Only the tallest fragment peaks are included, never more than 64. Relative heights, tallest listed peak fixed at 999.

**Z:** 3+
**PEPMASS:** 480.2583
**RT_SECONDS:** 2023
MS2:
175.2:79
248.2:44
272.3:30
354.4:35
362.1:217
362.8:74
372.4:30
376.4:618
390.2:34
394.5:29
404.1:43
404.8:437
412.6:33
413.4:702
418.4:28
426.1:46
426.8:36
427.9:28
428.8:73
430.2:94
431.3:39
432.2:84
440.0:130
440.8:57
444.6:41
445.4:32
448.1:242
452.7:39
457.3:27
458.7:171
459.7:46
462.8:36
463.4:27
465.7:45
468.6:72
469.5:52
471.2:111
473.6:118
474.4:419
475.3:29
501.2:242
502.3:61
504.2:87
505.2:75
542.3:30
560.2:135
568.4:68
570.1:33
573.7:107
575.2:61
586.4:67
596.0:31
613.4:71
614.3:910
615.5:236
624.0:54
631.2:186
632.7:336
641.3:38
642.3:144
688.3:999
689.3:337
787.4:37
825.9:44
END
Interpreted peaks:
  175.2 y1
  432.2 y3
  560.2 y4
  631.2 y5
  688.3 y6
  413.4 y7^2
  430.2 b2
  501.2 b3
  614.3 b4
  376.4 b5^2
  404.8 b6^2
  440.0 b7^2
  504.2 b8^2
  632.7 b10^2
  474.4 precursor-18^3
  502.3 b3+i
  615.5 b4+i
  689.3 y6+i
Suggested sequence: (tmt)-AEALHGAQQER
Chance of being right: 99%
Molecular formula: C57[13C]4H100N19[15N]O20
Calculated monoisotopic mass: 1437.7527 Da
Precursor error: +0.2 ppm
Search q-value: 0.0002
Protein: Uncharacterized protein (PAPYR_6727, A0ABQ8UK83)
Position in protein: 1584-1594
Order taken from the database: A1-E2, Q9-E10

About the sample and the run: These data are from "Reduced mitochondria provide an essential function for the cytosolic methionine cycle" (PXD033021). This sample is of Paratrimastix pyriformis origin. The sample: material: cells; tmt channels: differential centrifugation subcellular fractions (LOPIT). The protease used was trypsin. Instrument: Orbitrap Fusion (fragmentation by CID). Fragments were measured at unit resolution, so match them within 0.5 m/z.